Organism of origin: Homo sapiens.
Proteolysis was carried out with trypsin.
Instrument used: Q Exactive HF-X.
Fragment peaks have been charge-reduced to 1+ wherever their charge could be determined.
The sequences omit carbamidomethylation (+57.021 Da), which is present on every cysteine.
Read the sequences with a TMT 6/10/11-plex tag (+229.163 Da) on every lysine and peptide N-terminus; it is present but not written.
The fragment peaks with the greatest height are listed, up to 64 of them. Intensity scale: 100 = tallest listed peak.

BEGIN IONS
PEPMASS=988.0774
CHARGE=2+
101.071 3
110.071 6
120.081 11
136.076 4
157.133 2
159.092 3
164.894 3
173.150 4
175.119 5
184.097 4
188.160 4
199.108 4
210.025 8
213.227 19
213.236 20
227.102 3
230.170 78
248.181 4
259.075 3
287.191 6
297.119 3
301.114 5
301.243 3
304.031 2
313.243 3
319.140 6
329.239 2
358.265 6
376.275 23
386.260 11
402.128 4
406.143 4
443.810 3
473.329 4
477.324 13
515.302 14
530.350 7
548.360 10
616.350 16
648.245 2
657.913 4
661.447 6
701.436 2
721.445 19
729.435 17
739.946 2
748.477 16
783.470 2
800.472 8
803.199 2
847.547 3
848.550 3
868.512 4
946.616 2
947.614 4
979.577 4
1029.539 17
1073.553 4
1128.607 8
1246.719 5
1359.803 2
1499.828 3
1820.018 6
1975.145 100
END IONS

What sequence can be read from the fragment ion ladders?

With a charge of 2+, the precursor at m/z 988.0774 amounts to 1974.140 Da as a neutral molecule.

y series, read from the C-terminus, starting from water plus a proton (19.018):
y1 376.275: +357.257 = K(+229.16)
y2 477.324: +101.049 = T
y3 548.360: +71.036 = A
y4 661.447: +113.087 = L/I
y5 748.477: +87.030 = S
y6 847.547: +99.070 = V
y7 946.616: +99.069 = V
y 1246.719: +300.103 = a gap consistent with H + Y, or N + W
y 1359.803: +113.084 = L/I
Beyond the last y ion, up to the whole peptide (MH+): 615.34 = a gap, not read here

Take a proton (1.007) as the start and read the b series from the N-terminus:
b1 287.191: +286.184 = G with the terminal +229.16
b2 386.260: +99.069 = V
b3 515.302: +129.042 = E
b4 616.350: +101.048 = T
b5 729.435: +113.085 = L/I
b6 800.472: +71.037 = A
b8 1029.539: +229.067 = a gap consistent with D + N
b9 1128.607: +99.068 = V

That gives GVETLA[229.067]VVSLATK; these steps do not settle the rest. Mass does not tell L from I, so L stands for either.

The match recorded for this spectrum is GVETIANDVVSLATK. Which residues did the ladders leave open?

ND weighs 229.070, for the gap of 229.067.
Calculated mass 1974.140 Da; observed 1974.140 Da.

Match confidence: 99%
Assigned peaks:
y1 376.275
y2 477.324
y3 548.360
y4 661.447
y5 748.477
y6 847.547
y7 946.616
y10 1246.719
y11 1359.803
b1 287.191
b2 386.260
b3 515.302
b4 616.350
b5 729.435
b6 800.472
b8 1029.539
b9 1128.607
y3-H2O 530.350
a2 358.265
a5 701.436
p 1975.145
AND internal 301.114
tag ion 230.170